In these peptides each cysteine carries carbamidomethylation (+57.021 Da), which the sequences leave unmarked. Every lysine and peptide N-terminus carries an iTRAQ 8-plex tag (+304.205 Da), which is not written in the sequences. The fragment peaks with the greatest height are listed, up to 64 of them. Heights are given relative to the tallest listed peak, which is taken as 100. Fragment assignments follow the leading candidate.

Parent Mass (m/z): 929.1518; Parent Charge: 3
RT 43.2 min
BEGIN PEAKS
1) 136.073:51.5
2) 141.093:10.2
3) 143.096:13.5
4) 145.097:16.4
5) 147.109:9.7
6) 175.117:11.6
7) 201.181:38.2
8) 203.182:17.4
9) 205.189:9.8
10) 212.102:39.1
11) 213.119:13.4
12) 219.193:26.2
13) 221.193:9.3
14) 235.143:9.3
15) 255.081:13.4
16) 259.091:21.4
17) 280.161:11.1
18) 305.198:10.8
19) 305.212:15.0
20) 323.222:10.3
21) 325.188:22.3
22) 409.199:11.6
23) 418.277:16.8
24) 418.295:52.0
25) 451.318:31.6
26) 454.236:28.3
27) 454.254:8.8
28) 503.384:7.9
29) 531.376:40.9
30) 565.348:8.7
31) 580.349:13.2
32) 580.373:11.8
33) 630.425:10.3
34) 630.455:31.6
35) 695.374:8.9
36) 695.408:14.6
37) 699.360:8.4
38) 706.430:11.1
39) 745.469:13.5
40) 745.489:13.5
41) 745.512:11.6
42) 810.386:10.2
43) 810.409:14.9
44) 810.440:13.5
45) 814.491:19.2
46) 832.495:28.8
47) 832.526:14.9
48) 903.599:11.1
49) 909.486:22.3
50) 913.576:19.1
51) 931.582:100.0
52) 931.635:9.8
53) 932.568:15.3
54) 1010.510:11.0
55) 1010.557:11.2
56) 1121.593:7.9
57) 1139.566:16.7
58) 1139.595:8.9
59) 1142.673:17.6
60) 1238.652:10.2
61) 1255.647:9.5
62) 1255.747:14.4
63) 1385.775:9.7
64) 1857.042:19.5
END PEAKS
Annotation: y1 = 451.32; y4 = 810.41; y5 = 909.49; y7 = 1139.57; y8 = 1238.65; b1 = 418.30; b2 = 531.38; b3 = 630.46; b4 = 745.47; b5 = 832.50; b6 = 931.58; b8 = 1142.67; b9 = 1255.75; b5-H2O = 814.49; b6-H2O = 913.58; a2 = 503.38; int(PN) = 212.10; int(PNL) = 325.19; Imm-Y = 136.07; tag ion = 305.21
Best hit: LLVN[Deamidated]SVPNLEYVETVDDEK (near certain, 99%)
Modifications: deamidation on N4
Molecular formula: C110[13C]14H201N27[15N]2O42
Monoisotopic mass: 2784.4894 Da
Explained intensity: 49%
Bonds covered: 13 of 18

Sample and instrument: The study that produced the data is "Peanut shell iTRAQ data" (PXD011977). The biological material was derived from Arachis hypogaea. The sample: run type: fraction series; material: shell; extract: high-pH reversed-phase peptide fraction; itraq channels: mixed treatment conditions. The digestion used trypsin. For these measurements the instrument was TripleTOF 5600.